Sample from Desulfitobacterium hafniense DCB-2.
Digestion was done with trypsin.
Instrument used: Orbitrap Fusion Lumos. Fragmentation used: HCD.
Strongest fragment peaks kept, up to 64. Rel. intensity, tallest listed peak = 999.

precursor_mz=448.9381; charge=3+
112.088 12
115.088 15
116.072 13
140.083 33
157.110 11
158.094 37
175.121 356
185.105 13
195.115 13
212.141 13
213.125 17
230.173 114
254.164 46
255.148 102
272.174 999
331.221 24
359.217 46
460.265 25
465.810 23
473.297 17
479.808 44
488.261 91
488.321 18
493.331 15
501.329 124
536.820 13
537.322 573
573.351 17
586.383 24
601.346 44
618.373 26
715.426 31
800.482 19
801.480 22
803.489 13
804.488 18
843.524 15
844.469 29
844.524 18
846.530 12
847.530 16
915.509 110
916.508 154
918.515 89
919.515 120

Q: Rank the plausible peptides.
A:
* [TMT6plex]-EELK[TMT6plex]DPR, 0.98

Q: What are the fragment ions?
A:
- y_2, 272.174
- b_5(2+), 537.322
- y_1, 175.121
- cleaved tag, 230.173
- y_2-NH3, 255.148
- b_2, 488.261
- b_1, 359.217
- y_2-H2O, 254.164
- b_4(2+), 479.808
- b_3, 601.346
- y_1-NH3, 158.094
- int. ELK[TMT6plex]D, 715.426
- a_2, 460.265
- a_1, 331.221
- int. LK[TMT6plex]D, 586.383
- a_3, 573.351
- int. K[TMT6plex]D, 473.297
- imm R-NH3, 112.088
- y_1-H2O, 157.110